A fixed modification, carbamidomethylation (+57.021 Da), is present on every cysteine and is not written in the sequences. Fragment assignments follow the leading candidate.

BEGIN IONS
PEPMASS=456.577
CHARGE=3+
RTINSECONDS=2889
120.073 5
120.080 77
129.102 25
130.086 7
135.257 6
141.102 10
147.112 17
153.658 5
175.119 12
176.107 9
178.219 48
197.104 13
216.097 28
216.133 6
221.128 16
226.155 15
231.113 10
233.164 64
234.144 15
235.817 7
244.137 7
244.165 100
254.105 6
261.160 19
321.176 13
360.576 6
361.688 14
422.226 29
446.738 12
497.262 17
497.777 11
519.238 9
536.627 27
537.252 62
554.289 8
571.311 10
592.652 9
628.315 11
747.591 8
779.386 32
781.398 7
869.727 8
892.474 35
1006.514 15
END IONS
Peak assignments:
147.11,y1 +K
234.14,y2 +S
321.18,y3 +S
422.23,y4 +T
537.25,y5 +D
779.39,y6 +K(+114.04)
892.47,y7 +L
446.74,y7²⁺
1006.51,y8 +N
554.29,y9²⁺ +T
261.16,b2 +LF
129.10,y1-H2O
130.09,y1-NH3
216.13,y2-H2O
519.24,y5-H2O
233.16,a2
216.10,int TN
120.08,imm(F)
Top hit: LFTNLK(+114.04)DTSSK
ID confidence: near certain
Modifications: a diglycine remnant of ubiquitin on K6
Formula: C59H98N16O21
Share of listed intensity explained: 54%
Bond coverage: 9 of 10
Protein's organism: Homo sapiens
Neutral mass: 1366.709 Da
Residues whose order the peaks leave open: L1-F2

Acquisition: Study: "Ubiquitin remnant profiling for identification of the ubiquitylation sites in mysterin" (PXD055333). Origin (species): Homo sapiens. Sample conditions: strain: HEK293T; material: cells; genotype: mysterin RZ finger mutant (H4509A) overexpression; extract: K-ε-GG ubiquitin remnant peptide enrichment. Enzymatic digestion was performed using trypsin. The fragmentation method was HCD, and the measurements were made on Orbitrap Fusion Lumos.